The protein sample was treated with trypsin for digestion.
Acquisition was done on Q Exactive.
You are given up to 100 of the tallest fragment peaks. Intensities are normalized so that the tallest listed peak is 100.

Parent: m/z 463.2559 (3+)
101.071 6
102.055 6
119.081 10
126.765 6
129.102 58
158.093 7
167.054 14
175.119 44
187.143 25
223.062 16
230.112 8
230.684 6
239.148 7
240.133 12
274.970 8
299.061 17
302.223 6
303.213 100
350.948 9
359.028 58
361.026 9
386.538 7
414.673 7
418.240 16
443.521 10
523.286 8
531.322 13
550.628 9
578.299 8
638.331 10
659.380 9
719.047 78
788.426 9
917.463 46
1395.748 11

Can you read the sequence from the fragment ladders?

The 3+ precursor ion, m/z 463.2559, has neutral mass 1386.746 Da.

Beginning at water plus a proton (19.018), read the y ions from the C-terminus:
y1 175.119: +156.101 = R
y2 303.213: +128.094 = K
y3 418.240: +115.027 = D
y4 531.322: +113.082 = L/I
y5 659.380: +128.058 = Q
y6 788.426: +129.046 = E
y7 917.463: +129.037 = E
Interval from the last y ion to the full peptide (MH+): 470.29 = a gap, left open

These singly charged ions give only part of the sequence: [470.29 Da]EEQLDKR. Each L may be isoleucine.

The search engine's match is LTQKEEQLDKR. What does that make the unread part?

The gap of 470.29 is LTQK, calculated 470.285.
The whole peptide comes to 1386.747 Da, against 1386.746 measured.

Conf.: high
Peaks accounted for:
ion	m/z
imm Q	101.071
imm E	102.055
y1-NH3	158.093
y1	175.119
a2	187.143
internal-TQ	230.112
y2	303.213
y3	418.240
y8^2+	523.286
y4	531.322
y9-H2O^2+	578.299
y5	659.380
y6	788.426
y7	917.463